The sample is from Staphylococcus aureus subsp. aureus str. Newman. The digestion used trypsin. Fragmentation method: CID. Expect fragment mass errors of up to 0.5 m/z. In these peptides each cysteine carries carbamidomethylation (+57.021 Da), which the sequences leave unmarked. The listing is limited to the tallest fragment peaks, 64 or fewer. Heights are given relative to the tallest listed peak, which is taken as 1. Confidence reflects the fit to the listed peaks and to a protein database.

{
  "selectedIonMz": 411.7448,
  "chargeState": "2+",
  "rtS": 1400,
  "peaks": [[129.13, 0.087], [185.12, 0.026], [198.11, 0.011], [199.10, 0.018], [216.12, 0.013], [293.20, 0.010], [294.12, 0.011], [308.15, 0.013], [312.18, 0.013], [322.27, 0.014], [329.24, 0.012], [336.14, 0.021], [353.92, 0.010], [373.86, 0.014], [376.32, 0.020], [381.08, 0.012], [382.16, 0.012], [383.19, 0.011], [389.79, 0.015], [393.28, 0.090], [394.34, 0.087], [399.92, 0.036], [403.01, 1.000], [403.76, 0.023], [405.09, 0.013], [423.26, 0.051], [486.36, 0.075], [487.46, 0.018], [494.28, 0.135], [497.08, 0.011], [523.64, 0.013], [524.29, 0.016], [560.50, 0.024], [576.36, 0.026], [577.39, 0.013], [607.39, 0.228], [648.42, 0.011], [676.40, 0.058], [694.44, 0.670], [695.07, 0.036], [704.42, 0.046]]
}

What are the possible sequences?
KSIATFR
Confidence: 0.99

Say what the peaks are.
precursor-H2O²⁺ = 403.01 | y6 = 694.44 | y5 = 607.39 | y4 = 494.28 | y6-H2O = 676.40 | y3 = 423.26